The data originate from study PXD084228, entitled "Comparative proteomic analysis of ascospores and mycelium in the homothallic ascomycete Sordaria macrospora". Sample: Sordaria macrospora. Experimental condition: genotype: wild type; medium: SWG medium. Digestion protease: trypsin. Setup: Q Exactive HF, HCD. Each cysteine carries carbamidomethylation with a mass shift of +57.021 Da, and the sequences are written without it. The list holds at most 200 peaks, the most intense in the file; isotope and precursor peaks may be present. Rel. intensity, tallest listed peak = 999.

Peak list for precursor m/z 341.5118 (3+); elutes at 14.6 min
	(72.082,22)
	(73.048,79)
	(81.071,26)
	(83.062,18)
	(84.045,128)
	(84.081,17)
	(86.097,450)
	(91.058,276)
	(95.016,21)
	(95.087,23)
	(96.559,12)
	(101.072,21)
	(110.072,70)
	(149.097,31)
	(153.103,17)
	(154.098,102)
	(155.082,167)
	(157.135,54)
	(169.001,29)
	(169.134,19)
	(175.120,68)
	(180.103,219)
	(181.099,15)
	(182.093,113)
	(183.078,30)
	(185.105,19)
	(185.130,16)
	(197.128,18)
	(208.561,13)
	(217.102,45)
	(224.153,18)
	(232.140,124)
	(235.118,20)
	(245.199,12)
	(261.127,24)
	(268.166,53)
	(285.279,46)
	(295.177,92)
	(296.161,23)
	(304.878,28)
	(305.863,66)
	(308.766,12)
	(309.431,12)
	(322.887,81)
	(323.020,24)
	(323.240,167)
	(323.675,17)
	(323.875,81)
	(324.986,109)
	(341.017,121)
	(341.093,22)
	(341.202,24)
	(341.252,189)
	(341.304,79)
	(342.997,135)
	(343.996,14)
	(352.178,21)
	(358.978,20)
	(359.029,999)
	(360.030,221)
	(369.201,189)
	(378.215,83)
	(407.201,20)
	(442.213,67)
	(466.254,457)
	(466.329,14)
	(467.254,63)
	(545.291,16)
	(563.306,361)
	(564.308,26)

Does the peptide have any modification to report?
Yes. Present: oxidation on M4.

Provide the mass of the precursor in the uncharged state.
1021.514 Da = 3 × (m/z − 1.00728).

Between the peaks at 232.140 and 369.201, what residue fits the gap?
Spacing 137.061 -> histidine (H), residue mass 137.059.

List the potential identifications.
#1 QAIM(ox)PPHGR (0.99)

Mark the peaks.
imm. Q-NH3 (84.045); imm. L/I (86.097); a1 (101.072); imm. H (110.072); y1 (175.120); b2-H2O (182.093); b2-NH3 (183.078); y3 2+ (185.105); y2 (232.140); b3-H2O (295.177); b3-NH3 (296.161); y3-NH3 (352.178); y3 (369.201); b4-H2O (442.213); y4 (466.254); y4 isotope (467.254); y5 (563.306); y5 isotope (564.308)

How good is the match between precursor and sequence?
Expected m/z 341.5115; deviation +0.8 ppm.

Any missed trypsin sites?
No, none.

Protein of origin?
Serine hydroxymethyltransferase (SMACR_03713, A0A8S9A4H1), residues 201 to 209.